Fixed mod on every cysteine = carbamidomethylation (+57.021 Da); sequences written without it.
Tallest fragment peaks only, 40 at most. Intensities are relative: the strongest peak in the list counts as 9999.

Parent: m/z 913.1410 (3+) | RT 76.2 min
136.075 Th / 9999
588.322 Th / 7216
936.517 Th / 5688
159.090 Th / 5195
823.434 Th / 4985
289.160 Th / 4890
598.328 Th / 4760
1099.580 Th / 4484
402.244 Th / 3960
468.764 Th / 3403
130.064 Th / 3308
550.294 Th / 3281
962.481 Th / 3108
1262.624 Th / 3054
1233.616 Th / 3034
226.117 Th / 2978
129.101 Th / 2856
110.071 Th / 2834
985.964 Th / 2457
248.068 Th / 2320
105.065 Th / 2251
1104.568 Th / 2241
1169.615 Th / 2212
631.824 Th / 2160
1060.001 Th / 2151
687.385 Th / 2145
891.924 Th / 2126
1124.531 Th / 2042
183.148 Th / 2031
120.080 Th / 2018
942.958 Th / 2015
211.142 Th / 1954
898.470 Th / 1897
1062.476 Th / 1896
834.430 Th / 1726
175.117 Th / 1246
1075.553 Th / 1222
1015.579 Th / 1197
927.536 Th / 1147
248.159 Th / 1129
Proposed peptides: {"RAEQLPQIYYIEGTLQM[Oxidation]VWINR": "99%"}
Mods: oxidation on M17
Theoretical neutral mass: 2736.4058 Da
Mass error: -1.7 ppm
Bond coverage: 13 of 21
From protein: Zona pellucida-binding protein 1 (ZPBP, Q9BS86)
Assignments:
136.075 Th / 9999 "imm Y"
588.322 Th / 7216 "y(4)"
936.517 Th / 5688 "b(8)"
159.090 Th / 5195 "imm W"
823.434 Th / 4985 "b(7)"
289.160 Th / 4890 "y(2)"
598.328 Th / 4760 "b(5)"
1099.580 Th / 4484 "b(9)"
402.244 Th / 3960 "y(3)"
468.764 Th / 3403 "b(8)^2"
130.064 Th / 3308 "?"
550.294 Th / 3281 "b(9)^2"
962.481 Th / 3108 "y(7)"
1262.624 Th / 3054 "?"
1233.616 Th / 3034 "?"
226.117 Th / 2978 "int PQ"
129.101 Th / 2856 "?"
110.071 Th / 2834 "?"
985.964 Th / 2457 "?"
248.068 Th / 2320 "?"
105.065 Th / 2251 "?"
1104.568 Th / 2241 "?"
1169.615 Th / 2212 "?"
631.824 Th / 2160 "b(10)^2"
1060.001 Th / 2151 "?"
687.385 Th / 2145 "y(5)"
891.924 Th / 2126 "?"
1124.531 Th / 2042 "?"
183.148 Th / 2031 "int LP-28"
120.080 Th / 2018 "?"
942.958 Th / 2015 "?"
211.142 Th / 1954 "int LP"
898.470 Th / 1897 "?"
1062.476 Th / 1896 "?"
834.430 Th / 1726 "y(6)"
175.117 Th / 1246 "y(1)"
1075.553 Th / 1222 "y(8)"
1015.579 Th / 1197 "?"
927.536 Th / 1147 "?"
248.159 Th / 1129 "?"

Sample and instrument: Organism of origin: Homo sapiens. Recorded for this sample: material: ejaculated spermatozoa. The protease here was trypsin. The technique used to fragment the peptides was HCD.